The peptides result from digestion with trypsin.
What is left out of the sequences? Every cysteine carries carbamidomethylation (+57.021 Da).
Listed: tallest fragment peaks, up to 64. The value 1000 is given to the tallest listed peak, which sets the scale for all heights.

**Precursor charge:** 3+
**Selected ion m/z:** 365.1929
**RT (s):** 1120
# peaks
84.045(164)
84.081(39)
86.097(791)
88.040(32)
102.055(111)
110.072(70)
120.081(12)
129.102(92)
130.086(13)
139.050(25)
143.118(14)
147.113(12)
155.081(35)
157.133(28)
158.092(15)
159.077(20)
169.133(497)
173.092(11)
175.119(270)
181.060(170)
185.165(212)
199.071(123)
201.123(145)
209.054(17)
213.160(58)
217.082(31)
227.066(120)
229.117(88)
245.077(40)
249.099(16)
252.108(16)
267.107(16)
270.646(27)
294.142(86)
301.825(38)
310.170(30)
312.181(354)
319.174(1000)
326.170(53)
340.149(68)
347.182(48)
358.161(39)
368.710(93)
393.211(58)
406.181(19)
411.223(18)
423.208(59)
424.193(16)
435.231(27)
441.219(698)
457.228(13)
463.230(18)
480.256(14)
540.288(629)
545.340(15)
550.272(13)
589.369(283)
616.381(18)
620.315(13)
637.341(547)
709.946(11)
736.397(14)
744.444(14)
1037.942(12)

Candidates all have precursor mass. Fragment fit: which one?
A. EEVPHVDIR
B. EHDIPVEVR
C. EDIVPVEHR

Candidate C. Matched ions (b and y): 4 for A, 2 for B and 11 for C.

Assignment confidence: 0.99
Peak assignments:
immonium E-H2O 84.045
immonium L/I 86.097
immonium D 88.040
a1+ 102.055
immonium H 110.072
y1-NH3+ 158.092
y1+ 175.119
int. IV-CO 185.165
int. DI-CO 201.123
int. IV 213.160
a2+ 217.082
b2-H2O+ 227.066
int. DI 229.117
b2+ 245.077
int. EH-H2O 249.099
int. EH 267.107
y4++ 270.646
y5-H2O++ 310.170
y2+ 312.181
y5++ 319.174
int. PVE 326.170
b3-H2O+ 340.149
b3+ 358.161
y6++ 368.710
y3-H2O+ 423.208
y3-NH3+ 424.193
y3+ 441.219
b4+ 457.228
int. PVEH 463.230
y4+ 540.288
y5-NH3+ 620.315
y5+ 637.341